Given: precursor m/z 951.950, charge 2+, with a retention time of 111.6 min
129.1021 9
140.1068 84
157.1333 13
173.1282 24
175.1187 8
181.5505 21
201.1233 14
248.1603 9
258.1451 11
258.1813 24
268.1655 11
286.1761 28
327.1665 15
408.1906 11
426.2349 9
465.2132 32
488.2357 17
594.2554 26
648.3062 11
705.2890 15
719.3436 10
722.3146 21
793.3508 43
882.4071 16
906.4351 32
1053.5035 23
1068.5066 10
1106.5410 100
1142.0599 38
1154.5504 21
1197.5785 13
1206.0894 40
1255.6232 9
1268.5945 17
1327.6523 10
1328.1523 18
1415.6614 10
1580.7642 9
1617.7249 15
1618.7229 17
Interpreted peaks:
ion	m/z
y2	248.1603
y3	408.1906
y4	465.2132
y5	594.2554
y6	722.3146
y7	793.3508
y8	906.4351
y9	1053.5035
y10	1154.5504
y11	1268.5945
y12	1415.6614
y14	1617.7249
b2	286.1761
b4	488.2357
y1-H2O	129.1021
y6-NH3	705.2890
b2-H2O	268.1655
a1	157.1333
a2	258.1813
y14 13C	1618.7229
Shortlist:
1) K(prop)TSDFNTFLAQEGC(cam)TK	good
Elemental formula: C82H127N21O29S; Theoretical neutral mass: 1901.8829 Da; Cleavages seen: 12 of 15; From protein: Cysteine and histidine-rich domain-containing protein 1 (CHORDC1, Q9UHD1); Organism: Homo sapiens; Measured neutral mass: 1901.885 Da; Order not fixed by the main ion series: K1-T2, S3-D4, T15-K16

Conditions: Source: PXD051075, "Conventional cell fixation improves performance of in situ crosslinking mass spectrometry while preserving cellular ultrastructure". The study covers Escherichia coli and Homo sapiens. Proteolytic enzyme: trypsin. Tandem mass spectra were obtained on Orbitrap Eclipse by means of HCD fragmentation.